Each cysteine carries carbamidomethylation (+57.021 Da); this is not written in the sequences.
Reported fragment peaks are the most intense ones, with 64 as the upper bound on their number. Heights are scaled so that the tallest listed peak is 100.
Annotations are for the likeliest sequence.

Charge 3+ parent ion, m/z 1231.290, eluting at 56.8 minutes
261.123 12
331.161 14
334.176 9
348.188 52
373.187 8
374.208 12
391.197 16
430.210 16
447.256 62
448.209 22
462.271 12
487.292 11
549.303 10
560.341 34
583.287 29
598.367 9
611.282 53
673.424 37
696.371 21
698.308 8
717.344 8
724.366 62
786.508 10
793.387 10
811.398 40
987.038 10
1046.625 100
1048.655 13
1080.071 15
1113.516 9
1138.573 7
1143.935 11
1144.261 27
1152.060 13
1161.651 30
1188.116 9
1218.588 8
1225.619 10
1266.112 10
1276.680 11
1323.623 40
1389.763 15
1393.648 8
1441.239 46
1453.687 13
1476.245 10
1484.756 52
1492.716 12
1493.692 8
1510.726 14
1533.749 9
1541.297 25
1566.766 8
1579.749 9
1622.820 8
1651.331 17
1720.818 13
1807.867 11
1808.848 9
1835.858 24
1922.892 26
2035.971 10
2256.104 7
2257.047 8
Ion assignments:
348.19,y3
447.26,y4
560.34,y5
673.42,y6
786.51,y7
1046.63,y9
1161.65,y10
1276.68,y11
1389.76,y12
987.04,y17(2+)
1080.07,y19(2+)
1188.12,y21(2+)
1441.24,y25(2+)
1484.76,y26(2+)
1541.30,y27(2+)
1622.82,y28(2+)
1651.33,y29(2+)
391.20,b3
611.28,b5
724.37,b6
811.40,b7
1218.59,b10
1152.06,b20(2+)
1266.11,b22(2+)
1323.62,b23(2+)
1453.69,b25(2+)
1566.77,b27(2+)
331.16,y3-NH3
1476.25,y26-NH3(2+)
373.19,b3-H2O
430.21,b4-H2O
793.39,b7-H2O
583.29,a5
696.37,a6
1225.62,p-NH3(3+)
261.12,internal PY
334.18,internal GYI
374.21,internal PYI
462.27,internal KGYI
487.29,internal PYIL
Sequence: FDKGYISPYFVTDADRQEAVLDDPYILIVNSK 99%
Elemental formula: C170H255N39O53; Monoisotopic mass: 3690.8457 Da; Explained intensity: 77%; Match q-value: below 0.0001

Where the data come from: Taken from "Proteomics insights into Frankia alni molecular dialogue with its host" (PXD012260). The origin of the sample is Frankia alni ACN14a. Experimental condition: strain: ACN14a. Cleavage enzyme: trypsin. Measured on Q Exactive.